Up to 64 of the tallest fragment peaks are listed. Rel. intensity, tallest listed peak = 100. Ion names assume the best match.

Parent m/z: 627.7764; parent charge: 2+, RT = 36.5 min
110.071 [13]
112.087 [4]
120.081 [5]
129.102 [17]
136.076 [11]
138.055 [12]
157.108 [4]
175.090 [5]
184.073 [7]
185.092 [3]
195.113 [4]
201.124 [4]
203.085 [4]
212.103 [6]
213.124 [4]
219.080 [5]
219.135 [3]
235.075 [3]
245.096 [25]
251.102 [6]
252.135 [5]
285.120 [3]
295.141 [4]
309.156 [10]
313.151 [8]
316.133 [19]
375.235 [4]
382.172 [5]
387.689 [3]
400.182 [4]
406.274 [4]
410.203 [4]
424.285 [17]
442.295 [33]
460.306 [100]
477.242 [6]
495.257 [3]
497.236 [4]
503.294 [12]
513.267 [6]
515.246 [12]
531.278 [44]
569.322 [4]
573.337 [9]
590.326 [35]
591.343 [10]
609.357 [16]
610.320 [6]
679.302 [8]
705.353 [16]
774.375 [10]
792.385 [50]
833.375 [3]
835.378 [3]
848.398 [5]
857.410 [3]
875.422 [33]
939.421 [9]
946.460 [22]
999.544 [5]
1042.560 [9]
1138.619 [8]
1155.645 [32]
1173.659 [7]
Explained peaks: 375.235 y3 +SRL, 503.294 y5 +GA, 590.326 y6 +S, 705.353 y7 +D, 792.385 y8 +S, 939.421 y9 +M(+15.99), 245.096 b2 +(+42.01)-AM, 316.133 b3 +A, 774.375 y8-H2O, 387.689 y8-H2O++, 875.422 y9-CH4SO, 946.460 y10-CH4SO, 112.087 Imm-R-NH3
Interpretation: (+42.01)-AMAM(+15.99)SDSGASRL - almost certain
Elemental formula: C48H83N15O20S2
Mass error: +0.2 ppm
Explained intensity: 32%
Cleavages seen: 7 of 11
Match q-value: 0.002
Species: Homo sapiens
Residues whose order the peaks leave open: A1-M2, G8-A9, S10-L12

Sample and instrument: Sample source (organism): Homo sapiens. Experimental condition: material: lung tumor tissue; clinical group: non-small cell lung carcinoma; extract: MHC class I immunoprecipitation (W6/32), eluted peptides. Peptides analyzed as is, no protease digest. Instrument | orbitrap.